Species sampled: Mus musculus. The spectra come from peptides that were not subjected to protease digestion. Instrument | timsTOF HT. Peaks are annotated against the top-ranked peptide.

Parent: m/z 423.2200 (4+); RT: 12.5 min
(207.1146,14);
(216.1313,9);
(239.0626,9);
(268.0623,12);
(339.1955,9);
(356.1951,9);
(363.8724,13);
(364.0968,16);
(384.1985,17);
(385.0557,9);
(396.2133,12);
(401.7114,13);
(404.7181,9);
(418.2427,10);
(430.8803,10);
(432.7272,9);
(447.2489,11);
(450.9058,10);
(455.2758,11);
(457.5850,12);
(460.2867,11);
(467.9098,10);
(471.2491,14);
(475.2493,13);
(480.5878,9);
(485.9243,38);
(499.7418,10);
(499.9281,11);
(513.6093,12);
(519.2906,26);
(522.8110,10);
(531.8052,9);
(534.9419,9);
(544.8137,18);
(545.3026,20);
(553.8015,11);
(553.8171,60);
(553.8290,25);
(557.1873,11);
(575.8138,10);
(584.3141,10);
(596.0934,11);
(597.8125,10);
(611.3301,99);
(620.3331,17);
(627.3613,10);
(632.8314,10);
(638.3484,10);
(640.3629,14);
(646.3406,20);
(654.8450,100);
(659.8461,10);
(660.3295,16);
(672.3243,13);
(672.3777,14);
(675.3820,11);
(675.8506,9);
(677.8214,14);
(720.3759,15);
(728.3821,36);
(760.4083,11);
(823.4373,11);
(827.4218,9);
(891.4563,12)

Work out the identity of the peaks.
mz,ion
654.85,y12^2+
611.33,y11^2+
553.82,y10^2+
485.92,y13^3+
728.38,y13^2+
519.29,y5
646.34,y12-NH3^2+
545.30,y10-NH3^2+
544.81,y10-H2O^2+
620.33,y6
207.11,a2
418.24,y4
534.94,y14^3+

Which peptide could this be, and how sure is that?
{"SFFSDKRTTTTRVGS": "99%"}

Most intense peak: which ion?
What appears at m/z 654.8450 is y12^2+, namely the last 12 residues (SDKRTTTTRVGS), charge 2+.